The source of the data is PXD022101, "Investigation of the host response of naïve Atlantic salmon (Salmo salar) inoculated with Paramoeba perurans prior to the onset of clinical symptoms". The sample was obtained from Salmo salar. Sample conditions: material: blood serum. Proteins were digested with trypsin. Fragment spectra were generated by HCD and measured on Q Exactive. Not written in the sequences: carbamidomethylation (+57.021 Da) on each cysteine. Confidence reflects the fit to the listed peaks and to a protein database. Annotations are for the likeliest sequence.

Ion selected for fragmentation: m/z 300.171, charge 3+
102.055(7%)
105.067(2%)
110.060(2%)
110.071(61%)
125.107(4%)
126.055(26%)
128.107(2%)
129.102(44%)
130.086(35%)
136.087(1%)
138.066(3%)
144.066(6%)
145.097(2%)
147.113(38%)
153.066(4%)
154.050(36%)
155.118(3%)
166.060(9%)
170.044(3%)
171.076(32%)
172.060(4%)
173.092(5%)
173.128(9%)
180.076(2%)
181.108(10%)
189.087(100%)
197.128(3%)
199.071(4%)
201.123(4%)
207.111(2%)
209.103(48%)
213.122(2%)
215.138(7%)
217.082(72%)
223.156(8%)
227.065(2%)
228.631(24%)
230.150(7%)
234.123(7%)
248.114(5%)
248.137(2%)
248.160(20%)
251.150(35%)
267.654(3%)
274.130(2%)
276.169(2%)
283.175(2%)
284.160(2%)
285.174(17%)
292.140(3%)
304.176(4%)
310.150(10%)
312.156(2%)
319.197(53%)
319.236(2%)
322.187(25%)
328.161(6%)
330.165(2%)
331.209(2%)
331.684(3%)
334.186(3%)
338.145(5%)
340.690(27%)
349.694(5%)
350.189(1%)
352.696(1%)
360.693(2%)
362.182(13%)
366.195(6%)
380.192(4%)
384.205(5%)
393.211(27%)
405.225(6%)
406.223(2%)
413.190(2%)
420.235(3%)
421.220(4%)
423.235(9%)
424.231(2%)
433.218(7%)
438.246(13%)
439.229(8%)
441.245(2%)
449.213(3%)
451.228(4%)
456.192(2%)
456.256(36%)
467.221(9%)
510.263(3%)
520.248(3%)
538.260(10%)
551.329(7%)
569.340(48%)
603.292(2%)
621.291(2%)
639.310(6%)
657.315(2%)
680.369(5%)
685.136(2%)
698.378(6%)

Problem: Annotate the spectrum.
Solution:
147.113 → y1
248.160 → y2
319.197 → y3
456.256 → y4
228.631 → y4++
569.340 → y5
285.174 → y5++
698.378 → y6
349.694 → y6++
393.211 → y7++
201.123 → b2
330.165 → b3
129.102 → y1-H2O
130.086 → y1-NH3
230.150 → y2-H2O
438.246 → y4-H2O
439.229 → y4-NH3
551.329 → y5-H2O
276.169 → y5-H2O++
680.369 → y6-H2O
340.690 → y6-H2O++
384.205 → y7-H2O++
312.156 → b3-H2O
173.128 → a2
145.097 → int AT-CO
173.092 → int AT
181.108 → int HA-CO
189.087 → int SE-CO
199.071 → int SE-H2O
209.103 → int HA
217.082 → int SE
223.156 → int LH-CO
251.150 → int LH
292.140 → int HAT-H2O
310.150 → int HAT
322.187 → int LHA
362.182 → int ELH-H2O
380.192 → int ELH
423.235 → int LHAT
451.228 → int ELHA
467.221 → int SELH
102.055 → immonium E
110.071 → immonium H

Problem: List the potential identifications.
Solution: LSELHATK
P(correct): 0.99
Close rivals: none close

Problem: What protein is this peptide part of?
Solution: Alpha-globin (Q91990), residues 85 to 92.

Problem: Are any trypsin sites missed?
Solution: No, none.

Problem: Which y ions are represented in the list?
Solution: y1, y2, y3, y4, y5, y6 and y7.

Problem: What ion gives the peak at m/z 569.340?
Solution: The identity of the m/z 569.340 peak is y5: the last 5 residues (LHATK), charge 1+.